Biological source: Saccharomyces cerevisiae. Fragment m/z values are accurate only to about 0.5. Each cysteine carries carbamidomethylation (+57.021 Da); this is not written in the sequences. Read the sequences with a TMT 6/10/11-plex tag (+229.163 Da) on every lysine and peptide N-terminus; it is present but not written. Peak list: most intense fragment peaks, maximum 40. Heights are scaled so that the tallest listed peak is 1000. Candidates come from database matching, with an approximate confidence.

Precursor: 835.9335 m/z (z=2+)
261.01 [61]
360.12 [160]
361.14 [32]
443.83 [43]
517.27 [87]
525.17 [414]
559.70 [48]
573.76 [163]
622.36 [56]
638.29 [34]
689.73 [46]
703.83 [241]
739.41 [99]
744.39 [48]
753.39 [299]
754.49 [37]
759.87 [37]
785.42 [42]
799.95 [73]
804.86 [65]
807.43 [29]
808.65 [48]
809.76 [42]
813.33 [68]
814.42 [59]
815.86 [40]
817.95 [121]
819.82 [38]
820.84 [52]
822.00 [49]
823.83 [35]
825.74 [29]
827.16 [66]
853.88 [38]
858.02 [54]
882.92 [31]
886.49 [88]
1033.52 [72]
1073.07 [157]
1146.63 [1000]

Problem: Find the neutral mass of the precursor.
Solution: In daltons, 1669.852, from (m/z − 1.00728) × 2.

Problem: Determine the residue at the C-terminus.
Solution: Phenylalanine (F).

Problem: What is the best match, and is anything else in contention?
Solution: HCPYVFIPYVF
Reliability: 99%

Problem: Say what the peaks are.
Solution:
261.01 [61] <?>
360.12 [160] <?>
361.14 [32] <?>
443.83 [43] <?>
517.27 [87] <b6++>
525.17 [414] <y4>
559.70 [48] <?>
573.76 [163] <b7++>
622.36 [56] <?>
638.29 [34] <y5>
689.73 [46] <?>
703.83 [241] <b9++>
739.41 [99] <?>
744.39 [48] <?>
753.39 [299] <b10++>
754.49 [37] <?>
759.87 [37] <?>
785.42 [42] <y6>
799.95 [73] <?>
804.86 [65] <?>
807.43 [29] <?>
808.65 [48] <?>
809.76 [42] <?>
813.33 [68] <?>
814.42 [59] <?>
815.86 [40] <?>
817.95 [121] <?>
819.82 [38] <?>
820.84 [52] <?>
822.00 [49] <?>
823.83 [35] <?>
825.74 [29] <?>
827.16 [66] <precursor-H2O++>
853.88 [38] <?>
858.02 [54] <?>
882.92 [31] <?>
886.49 [88] <b5>
1033.52 [72] <b6>
1073.07 [157] <?>
1146.63 [1000] <b7>

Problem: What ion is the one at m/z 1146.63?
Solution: At m/z 1146.63 the ion is b7, which denotes the first 7 residues (HCPYVFI), charge 1+.